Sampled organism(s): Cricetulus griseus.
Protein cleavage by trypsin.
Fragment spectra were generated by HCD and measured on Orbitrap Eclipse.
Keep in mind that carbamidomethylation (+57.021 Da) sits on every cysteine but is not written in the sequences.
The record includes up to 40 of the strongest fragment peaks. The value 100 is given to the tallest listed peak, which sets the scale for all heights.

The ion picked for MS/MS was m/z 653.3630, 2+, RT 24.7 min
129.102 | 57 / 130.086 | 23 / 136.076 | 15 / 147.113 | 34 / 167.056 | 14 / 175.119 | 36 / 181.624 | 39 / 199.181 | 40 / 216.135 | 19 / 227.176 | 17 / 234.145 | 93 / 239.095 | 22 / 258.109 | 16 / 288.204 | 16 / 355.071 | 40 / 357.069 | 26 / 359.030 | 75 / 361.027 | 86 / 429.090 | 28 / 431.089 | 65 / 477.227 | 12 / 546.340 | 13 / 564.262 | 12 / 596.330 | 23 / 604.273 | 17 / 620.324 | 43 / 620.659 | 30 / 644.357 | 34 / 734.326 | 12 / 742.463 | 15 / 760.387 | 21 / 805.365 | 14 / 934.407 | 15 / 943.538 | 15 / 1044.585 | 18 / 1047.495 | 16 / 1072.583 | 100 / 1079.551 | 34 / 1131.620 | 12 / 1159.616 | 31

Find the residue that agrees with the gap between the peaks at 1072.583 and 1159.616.
The residue mass of serine (S) is 87.032, which matches the gap of 87.033.

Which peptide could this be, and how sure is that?
IIYRPVSGGESK
ID confidence: 99%

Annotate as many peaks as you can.
1072.583 -> b10 | 234.145 -> y2 | 129.102 -> y1-H2O | 199.181 -> a2 | 1079.551 -> y10 | 147.113 -> y1 | 644.357 -> p-H2O 2+ | 1159.616 -> b11 | 130.086 -> y1-NH3 | 760.387 -> y8 | 216.135 -> y2-H2O | 1044.585 -> a10 | 227.176 -> b2 | 943.538 -> b9 | 742.463 -> b6 | 136.076 -> Imm-Y | 546.340 -> b4 | 477.227 -> y5 | 564.262 -> y6 | 1131.620 -> a11

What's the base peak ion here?
m/z 1072.583 is b10: the first 10 residues (IIYRPVSGGE), charge 1+.